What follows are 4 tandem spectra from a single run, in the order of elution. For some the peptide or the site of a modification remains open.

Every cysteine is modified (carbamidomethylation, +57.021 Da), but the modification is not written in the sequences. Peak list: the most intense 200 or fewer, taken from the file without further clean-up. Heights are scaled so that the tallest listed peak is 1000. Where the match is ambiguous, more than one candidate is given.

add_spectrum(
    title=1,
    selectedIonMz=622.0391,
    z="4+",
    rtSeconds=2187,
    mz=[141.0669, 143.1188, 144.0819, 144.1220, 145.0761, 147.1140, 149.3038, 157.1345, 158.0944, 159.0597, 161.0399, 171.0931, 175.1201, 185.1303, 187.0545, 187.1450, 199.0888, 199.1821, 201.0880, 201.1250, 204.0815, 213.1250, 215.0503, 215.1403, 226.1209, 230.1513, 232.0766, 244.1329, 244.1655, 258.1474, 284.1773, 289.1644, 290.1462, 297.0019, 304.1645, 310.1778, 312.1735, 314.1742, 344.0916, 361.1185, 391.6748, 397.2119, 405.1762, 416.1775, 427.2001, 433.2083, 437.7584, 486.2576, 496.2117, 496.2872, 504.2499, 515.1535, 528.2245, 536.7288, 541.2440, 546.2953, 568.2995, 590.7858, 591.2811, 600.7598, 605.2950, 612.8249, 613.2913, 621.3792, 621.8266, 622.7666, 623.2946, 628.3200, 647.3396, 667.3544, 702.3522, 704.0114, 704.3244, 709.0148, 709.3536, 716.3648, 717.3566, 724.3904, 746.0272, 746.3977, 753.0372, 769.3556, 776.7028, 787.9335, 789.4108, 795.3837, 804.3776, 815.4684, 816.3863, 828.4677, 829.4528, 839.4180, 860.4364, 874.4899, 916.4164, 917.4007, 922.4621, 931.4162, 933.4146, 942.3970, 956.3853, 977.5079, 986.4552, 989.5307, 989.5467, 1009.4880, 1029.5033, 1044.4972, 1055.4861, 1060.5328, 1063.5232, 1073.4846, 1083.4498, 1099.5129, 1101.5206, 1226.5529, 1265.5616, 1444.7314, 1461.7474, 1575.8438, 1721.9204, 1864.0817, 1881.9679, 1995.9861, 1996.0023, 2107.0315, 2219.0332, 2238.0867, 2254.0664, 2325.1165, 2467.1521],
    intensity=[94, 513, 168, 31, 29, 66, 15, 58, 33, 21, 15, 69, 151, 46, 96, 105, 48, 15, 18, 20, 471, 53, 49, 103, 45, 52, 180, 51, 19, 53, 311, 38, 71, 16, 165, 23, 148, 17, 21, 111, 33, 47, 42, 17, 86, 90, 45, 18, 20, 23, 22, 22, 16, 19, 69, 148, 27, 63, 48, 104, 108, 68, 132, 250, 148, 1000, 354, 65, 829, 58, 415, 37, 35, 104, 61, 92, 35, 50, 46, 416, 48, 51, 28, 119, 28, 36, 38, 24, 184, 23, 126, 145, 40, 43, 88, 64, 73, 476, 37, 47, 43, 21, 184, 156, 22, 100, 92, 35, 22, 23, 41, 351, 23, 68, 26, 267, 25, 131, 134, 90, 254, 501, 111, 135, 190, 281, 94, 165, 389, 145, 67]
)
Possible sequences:
- CAEENCFIQK(me)SDDKVTLEER (more likely than not)
- CAEENCFIQKSD(me)DKVTLEER (less likely)
Same sequence; the site is what is uncertain.
Protein: Complement C3 (C3, P01024)
Neutral mass: 2484.127 Da
Peak annotations (top candidate): 158.0944 (y1-NH3), 175.1201 (y1), 204.0815 (a2), 232.0766 (b2), 304.1645 (y2), 361.1185 (b3), 416.1775 (y3-NH3), 433.2083 (y3), 437.7584 (y7^2+), 486.2576 (y8-H2O^2+), 546.2953 (y4), 647.3396 (y5), 667.3544 (y11^2+), 709.0148 (y17^3+), 709.3536 (y17^3+ isotope), 746.3977 (y6), 787.9335 (y13^2+), 874.4899 (y7), 989.5307 (y8), 1444.7314 (y12-NH3), 1461.7474 (y12), 1721.9204 (y14), 1881.9679 (y15), 1995.9861 (y16), 2107.0315 (y17-H2O), 2254.0664 (y18), 2325.1165 (y19)

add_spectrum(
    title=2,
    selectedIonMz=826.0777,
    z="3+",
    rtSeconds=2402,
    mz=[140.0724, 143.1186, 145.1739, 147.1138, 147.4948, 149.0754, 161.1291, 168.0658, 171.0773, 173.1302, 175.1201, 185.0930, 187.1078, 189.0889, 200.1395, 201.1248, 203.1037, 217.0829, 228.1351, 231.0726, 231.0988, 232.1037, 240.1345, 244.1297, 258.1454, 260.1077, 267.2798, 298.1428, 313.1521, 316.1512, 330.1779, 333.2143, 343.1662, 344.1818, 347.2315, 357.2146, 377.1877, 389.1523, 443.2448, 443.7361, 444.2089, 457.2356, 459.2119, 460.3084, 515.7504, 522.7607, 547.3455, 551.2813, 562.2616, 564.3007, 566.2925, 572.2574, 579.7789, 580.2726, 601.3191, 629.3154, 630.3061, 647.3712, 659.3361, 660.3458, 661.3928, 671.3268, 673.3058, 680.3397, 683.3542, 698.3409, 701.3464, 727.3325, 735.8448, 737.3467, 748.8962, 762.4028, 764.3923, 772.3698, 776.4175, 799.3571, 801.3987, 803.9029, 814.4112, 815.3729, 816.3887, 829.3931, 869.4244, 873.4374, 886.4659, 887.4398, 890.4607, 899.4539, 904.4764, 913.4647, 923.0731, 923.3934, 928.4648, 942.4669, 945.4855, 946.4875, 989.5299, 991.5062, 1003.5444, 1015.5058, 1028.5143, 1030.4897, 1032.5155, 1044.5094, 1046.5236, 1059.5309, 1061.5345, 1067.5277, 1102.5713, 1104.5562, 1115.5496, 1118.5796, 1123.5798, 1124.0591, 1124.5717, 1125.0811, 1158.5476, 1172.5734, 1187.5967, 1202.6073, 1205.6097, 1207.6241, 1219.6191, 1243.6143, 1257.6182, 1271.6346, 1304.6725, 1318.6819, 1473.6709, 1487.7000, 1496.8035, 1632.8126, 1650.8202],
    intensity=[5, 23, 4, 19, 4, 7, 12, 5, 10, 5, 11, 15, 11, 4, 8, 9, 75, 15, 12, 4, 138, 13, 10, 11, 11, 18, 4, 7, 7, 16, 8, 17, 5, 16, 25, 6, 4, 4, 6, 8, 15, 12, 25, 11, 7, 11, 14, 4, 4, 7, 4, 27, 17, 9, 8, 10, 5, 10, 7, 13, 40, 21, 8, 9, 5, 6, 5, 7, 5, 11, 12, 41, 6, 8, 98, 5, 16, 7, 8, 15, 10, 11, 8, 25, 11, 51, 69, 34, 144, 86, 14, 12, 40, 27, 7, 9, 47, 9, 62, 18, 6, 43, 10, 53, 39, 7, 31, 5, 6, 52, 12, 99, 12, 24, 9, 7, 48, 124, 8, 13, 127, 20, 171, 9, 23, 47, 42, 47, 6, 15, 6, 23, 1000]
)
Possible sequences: none found
Neutral mass: 2475.211 Da

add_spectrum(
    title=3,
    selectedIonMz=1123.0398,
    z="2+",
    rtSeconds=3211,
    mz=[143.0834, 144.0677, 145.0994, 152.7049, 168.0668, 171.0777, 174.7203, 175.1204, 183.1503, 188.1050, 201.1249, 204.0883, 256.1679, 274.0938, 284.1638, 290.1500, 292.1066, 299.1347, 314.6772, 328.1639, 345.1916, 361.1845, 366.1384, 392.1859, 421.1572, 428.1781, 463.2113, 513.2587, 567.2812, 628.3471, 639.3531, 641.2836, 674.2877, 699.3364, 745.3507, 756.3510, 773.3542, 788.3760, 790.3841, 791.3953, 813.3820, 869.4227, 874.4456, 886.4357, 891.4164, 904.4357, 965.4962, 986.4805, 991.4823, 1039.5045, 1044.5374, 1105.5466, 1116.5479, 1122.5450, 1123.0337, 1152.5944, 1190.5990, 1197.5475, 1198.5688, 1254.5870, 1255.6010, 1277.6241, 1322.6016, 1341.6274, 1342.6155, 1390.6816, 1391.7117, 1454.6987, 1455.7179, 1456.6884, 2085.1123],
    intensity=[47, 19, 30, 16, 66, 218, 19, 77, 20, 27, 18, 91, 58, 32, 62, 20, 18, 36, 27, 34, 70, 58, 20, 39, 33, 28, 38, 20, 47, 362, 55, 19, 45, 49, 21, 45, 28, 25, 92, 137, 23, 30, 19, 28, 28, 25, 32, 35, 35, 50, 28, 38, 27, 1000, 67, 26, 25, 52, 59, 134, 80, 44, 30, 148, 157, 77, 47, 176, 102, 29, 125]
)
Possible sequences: no reliable match
Neutral mass: 2244.065 Da

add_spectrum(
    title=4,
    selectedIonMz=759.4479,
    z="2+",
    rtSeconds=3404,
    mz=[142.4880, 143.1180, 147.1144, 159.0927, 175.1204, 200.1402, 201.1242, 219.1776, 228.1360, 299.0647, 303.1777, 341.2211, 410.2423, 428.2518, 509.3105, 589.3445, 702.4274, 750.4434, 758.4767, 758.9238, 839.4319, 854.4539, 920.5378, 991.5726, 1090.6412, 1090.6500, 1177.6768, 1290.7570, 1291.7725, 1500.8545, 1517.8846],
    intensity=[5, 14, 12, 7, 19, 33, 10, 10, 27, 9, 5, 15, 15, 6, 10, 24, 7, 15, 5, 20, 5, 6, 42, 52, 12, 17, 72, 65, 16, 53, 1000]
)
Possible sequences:
- NLLSVAYKNVIGAR (more likely than not)
- NLLSVAYK(me)NVVGAR (less likely)
Different peptides fit this precursor.
Neutral mass: 1516.881 Da
Peak annotations (top candidate): 175.1204 (y1), 200.1402 (a2), 228.1360 (b2), 303.1777 (y3), 341.2211 (b3), 410.2423 (b4-H2O), 428.2518 (b4), 509.3105 (b5-H2O), 589.3445 (y11^2+), 702.4274 (y13^2+), 750.4434 (prec-H2O^2+), 920.5378 (y8), 991.5726 (y9), 1090.6412 (y10), 1177.6768 (y11), 1290.7570 (y12), 1517.8846 (prec)

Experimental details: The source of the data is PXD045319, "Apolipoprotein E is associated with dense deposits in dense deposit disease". Sample species: Homo sapiens. The study compares the glomerular proteome of two forms of C3 glomerulopathy, dense deposit disease and C3 glomerulonephritis, to explain why deposits appear dense only in dense deposit disease. Glomeruli were laser-microdissected from kidney biopsies of patient cases and controls and analysed by label-free LC-MS/MS. The sample: material: laser-microdissected glomeruli (FFPE kidney biopsy); clinical group: dense deposit disease. Protease: trypsin.